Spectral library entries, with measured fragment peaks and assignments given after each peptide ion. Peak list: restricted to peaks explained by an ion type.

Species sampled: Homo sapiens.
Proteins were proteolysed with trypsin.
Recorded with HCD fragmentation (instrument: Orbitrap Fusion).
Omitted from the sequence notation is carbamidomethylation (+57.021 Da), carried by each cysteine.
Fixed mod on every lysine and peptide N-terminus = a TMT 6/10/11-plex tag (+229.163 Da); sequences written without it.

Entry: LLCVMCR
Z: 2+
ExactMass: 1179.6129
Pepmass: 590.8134
mz_values: [133.043, 158.092, 175.119, 230.169, 315.262, 318.123, 335.148, 343.253, 373.190, 449.162, 456.335, 466.192, 565.256, 588.372, 616.366, 715.436, 725.290, 846.473]
intensity_values: [165, 139, 436, 1000, 148, 160, 40, 206, 84, 86, 188, 43, 41, 66, 336, 247, 89, 102]
ion: ["Imm-C(cam)", "y1-NH3", "y1", "intact tag", "a1", "y2-NH3", "y2", "b1", "int. LCV", "y3-NH3", "b2", "y3", "y4", "a3", "b3", "b4", "y5", "b5"]
P(correct): 0.99

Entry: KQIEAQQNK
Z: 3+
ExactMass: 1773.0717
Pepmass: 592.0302
mz_values: [230.169, 294.217, 358.246, 376.274, 479.310, 490.316, 514.826, 578.854, 586.350, 587.422, 618.373, 729.405, 746.439, 817.481, 946.515]
intensity_values: [1000, 116, 223, 334, 415, 211, 134, 192, 300, 174, 160, 73, 86, 159, 89]
ion: ["intact tag", "b1^2", "b2^2", "y1", "b4^2", "y2", "b5^2", "b6^2", "parent-NH3^3", "b1", "y3", "y4-NH3", "y4", "y5", "y6"]
P(correct): 0.99

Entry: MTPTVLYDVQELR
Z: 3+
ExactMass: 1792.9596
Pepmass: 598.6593
mz_values: [136.075, 158.092, 175.118, 230.170, 288.202, 361.210, 417.244, 434.259, 462.256, 545.304, 632.366, 642.346, 644.369, 660.357, 872.501, 922.467, 1035.547]
intensity_values: [1000, 116, 364, 422, 268, 138, 100, 131, 452, 200, 142, 400, 437, 610, 150, 523, 118]
ion: ["Imm-Y", "y1-NH3", "y1", "intact tag", "y2", "b1", "y3", "a2", "b2", "y4", "a4", "b4-H2O", "y5", "b4", "b6", "y7", "y8"]
P(correct): 0.99

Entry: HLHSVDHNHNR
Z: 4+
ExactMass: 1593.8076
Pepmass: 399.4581
mz_values: [159.112, 175.118, 184.118, 187.107, 207.088, 213.613, 223.155, 225.098, 230.170, 251.150, 252.107, 253.091, 272.135, 289.161, 309.189, 330.650, 339.163, 339.234, 343.699, 352.704, 367.227, 396.677, 409.190, 426.220, 439.193, 452.316, 459.753, 480.311, 523.238, 540.261, 617.375, 660.294, 677.323, 775.316, 792.347, 918.492, 978.448]
intensity_values: [338, 374, 72, 87, 89, 241, 59, 206, 739, 109, 178, 84, 103, 339, 154, 167, 196, 280, 98, 164, 1000, 67, 84, 342, 131, 125, 145, 478, 153, 323, 81, 105, 147, 94, 100, 65, 69]
ion: ["int. SV-CO", "y1", "b1^2", "int. SV", "int. HS-H2O", "y3^2", "int. LH-CO", "int. HS", "intact tag", "int. LH", "int. HN", "int. DH", "y2-NH3", "y2", "b3^2", "y5-NH3^2", "y5^2", "a1", "b4-H2O^2", "b4^2", "b1", "y6^2", "y3-NH3", "y3", "int. HSVD", "a2", "b6^2", "b2", "y4-NH3", "y4", "b3", "y5-NH3", "y5", "y6-NH3", "y6", "b6", "y8"]
P(correct): 0.99

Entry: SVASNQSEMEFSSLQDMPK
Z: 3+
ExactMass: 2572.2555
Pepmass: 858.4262
mz_values: [120.080, 230.170, 233.095, 242.149, 244.092, 261.090, 317.202, 357.174, 376.275, 416.271, 473.327, 487.307, 556.330, 574.340, 604.368, 688.381, 719.395, 788.449, 816.440, 847.452, 885.463, 903.471, 960.534, 1004.519, 1014.506, 1015.490, 1032.514, 1047.564, 1134.600, 1163.551, 1264.594, 1281.665, 1292.595, 1439.669]
intensity_values: [244, 286, 49, 28, 94, 151, 56, 43, 225, 123, 1000, 260, 31, 135, 304, 177, 173, 45, 243, 173, 54, 136, 50, 57, 47, 65, 405, 52, 55, 107, 36, 28, 168, 30]
ion: ["Imm-F", "intact tag", "int. EM-CO", "int. LQ", "int. QD", "int. EM", "b1", "int. LQD", "y1", "b2", "y2", "b3", "b4-H2O", "b4", "y3", "b5", "y4", "a6", "b6", "y5", "b7-H2O", "b7", "y6", "a8", "b8-H2O", "b8-NH3", "b8", "y7", "y8", "b9", "a10", "y9", "b10", "b11"]
P(correct): 0.99

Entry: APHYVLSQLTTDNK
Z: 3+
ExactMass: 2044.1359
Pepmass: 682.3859
mz_values: [136.075, 216.098, 230.170, 235.119, 268.163, 301.207, 349.694, 376.275, 398.260, 399.228, 455.771, 490.322, 499.291, 507.325, 535.318, 554.309, 563.318, 605.345, 670.385, 698.380, 706.392, 769.452, 797.452, 807.440, 910.536, 920.523, 1031.546, 1135.609]
intensity_values: [775, 109, 607, 66, 937, 179, 1000, 254, 98, 558, 169, 374, 76, 89, 739, 52, 55, 205, 81, 200, 258, 46, 147, 380, 70, 154, 47, 82]
ion: ["Imm-Y", "int. SQ", "intact tag", "int. PH", "b3^2", "b1", "b4^2", "y1", "b2", "b5^2", "b6^2", "y2", "b7^2", "a3", "b3", "b8-H2O^2", "b8^2", "y3", "b10^2", "b4", "y4", "a5", "b5", "y5", "b6", "y6", "y7-NH3", "y8"]
P(correct): 0.99